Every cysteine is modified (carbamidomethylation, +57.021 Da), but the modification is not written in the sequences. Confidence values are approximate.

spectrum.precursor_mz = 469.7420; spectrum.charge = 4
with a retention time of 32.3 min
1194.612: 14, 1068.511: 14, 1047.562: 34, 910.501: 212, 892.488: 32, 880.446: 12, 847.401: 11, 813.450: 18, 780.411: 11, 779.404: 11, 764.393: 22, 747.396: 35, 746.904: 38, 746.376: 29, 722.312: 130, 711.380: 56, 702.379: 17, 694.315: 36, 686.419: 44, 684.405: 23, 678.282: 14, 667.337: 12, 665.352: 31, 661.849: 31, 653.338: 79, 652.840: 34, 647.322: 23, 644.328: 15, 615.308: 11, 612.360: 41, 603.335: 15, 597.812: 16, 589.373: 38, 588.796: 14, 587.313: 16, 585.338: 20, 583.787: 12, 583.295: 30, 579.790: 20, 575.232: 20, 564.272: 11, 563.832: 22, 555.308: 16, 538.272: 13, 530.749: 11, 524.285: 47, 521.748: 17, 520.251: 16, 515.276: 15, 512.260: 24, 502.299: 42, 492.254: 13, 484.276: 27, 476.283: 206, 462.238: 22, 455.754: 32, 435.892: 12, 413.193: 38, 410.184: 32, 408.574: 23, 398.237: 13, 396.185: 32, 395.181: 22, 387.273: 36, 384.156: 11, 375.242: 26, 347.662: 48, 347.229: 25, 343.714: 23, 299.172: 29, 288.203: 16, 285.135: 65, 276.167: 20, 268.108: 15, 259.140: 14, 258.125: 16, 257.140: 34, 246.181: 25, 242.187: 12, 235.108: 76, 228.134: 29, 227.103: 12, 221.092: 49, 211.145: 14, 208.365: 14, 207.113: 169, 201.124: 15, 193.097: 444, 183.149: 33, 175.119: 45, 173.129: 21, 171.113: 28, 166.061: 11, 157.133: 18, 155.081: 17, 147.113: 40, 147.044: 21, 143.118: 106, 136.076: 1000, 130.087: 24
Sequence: GYYAVQFHPEVTHTVK [99%]
Theoretical neutral mass: 1874.9315 Da; Bond coverage: 13 of 15; Neutral mass: 1874.939 Da
Peaks accounted for: 136.076 immonium Y, 193.097 a2, 910.501 y8, 207.113 YA-CO internal, 143.118 AV-CO internal, 653.338 y11-NH3^2, 235.108 YA internal, 285.135 FH internal, 711.380 y12^2, 221.092 b2, 524.285 y9^2, 147.113 y1, 746.904 y13^2, 413.193 QFH internal, 257.140 FH-CO internal, 652.840 y11-H2O^2, 1047.562 y9, 892.488 y8-H2O, 455.754 y8^2, 661.849 y11^2, 299.172 AVQ internal, 228.134 VQ internal, 171.113 AV internal, 246.181 y2, 347.229 y3, 512.260 VQFH internal, 130.087 y1-NH3, 684.405 y6, 462.238 YAVQ internal, 173.129 VT-CO internal, 585.338 y5, 813.450 y7, 702.379 y12-H2O^2, 597.812 y10^2, 515.276 y9-H2O^2, 201.124 VT internal, 227.103 PE internal, 384.156 b3
Probable co-eluting peptide: LKPGMTNYDVLR [z=3] - 175.119 y1, 242.187 b2, 288.203 y2, 387.273 y3, 502.299 y4, 779.404 y6, 1068.511 y9

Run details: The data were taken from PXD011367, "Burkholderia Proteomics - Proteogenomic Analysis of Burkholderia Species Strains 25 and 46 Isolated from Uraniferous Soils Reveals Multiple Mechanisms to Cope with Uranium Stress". The biological source of the sample is Burkholderia sp. H5.7(2011). Proteolytic enzyme: trypsin. Source instrument: Q Exactive.